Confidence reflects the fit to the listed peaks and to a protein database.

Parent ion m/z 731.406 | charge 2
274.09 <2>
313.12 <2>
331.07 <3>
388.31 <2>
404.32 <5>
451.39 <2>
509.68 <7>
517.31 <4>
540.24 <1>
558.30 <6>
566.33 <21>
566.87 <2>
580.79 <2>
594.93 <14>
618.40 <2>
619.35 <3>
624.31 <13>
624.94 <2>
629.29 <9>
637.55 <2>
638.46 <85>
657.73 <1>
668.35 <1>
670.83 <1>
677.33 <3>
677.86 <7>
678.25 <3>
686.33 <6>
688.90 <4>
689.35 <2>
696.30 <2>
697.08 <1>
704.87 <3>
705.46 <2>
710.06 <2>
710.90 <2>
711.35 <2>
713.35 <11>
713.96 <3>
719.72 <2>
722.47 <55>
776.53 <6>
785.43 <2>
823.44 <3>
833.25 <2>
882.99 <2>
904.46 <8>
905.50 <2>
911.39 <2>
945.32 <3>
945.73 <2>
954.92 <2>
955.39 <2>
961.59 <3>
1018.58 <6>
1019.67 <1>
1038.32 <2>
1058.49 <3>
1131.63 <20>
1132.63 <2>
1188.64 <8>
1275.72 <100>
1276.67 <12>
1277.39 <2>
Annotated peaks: 274.09 -> y3, 313.12 -> y4-H2O, 331.07 -> y4, 404.32 -> b1, 517.31 -> b2, 558.30 -> y7, 629.29 -> y8, 677.33 -> b3, 686.33 -> y9, 722.47 -> prec-H2O 2+, 776.53 -> b4, 785.43 -> y10, 904.46 -> b6, 905.50 -> b6 M+1, 945.32 -> y11, 961.59 -> b7, 1018.58 -> b8, 1019.67 -> b8 M+1, 1058.49 -> y12, 1131.63 -> b9, 1132.63 -> b9 M+1, 1188.64 -> b10, 1275.72 -> b11, 1276.67 -> b11 M+1
Shortlist:
1. [+304.2071]-VLC[+57.0215]VGAGGLGSPA, almost certain, 99%
PTMs: a TMTpro tag on the N-terminus and carbamidomethylation on C3; Molecular formula: C57[13C]7H109N15[15N]2O19S; Calculated mass: 1460.7982 Da; Bond coverage: 11 of 12; Peptide ends: one end was not made by the enzyme; Order taken from the database: P12-A13

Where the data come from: Biological source: Streptomyces formicae. The sample: material: whole-cell biomass; medium: SFM agar; time: 5 days growth. Proteins were subjected to digestion with trypsin. MS2 spectra: CID, acquired on Orbitrap Eclipse. Fragment m/z values are accurate only to about 0.5.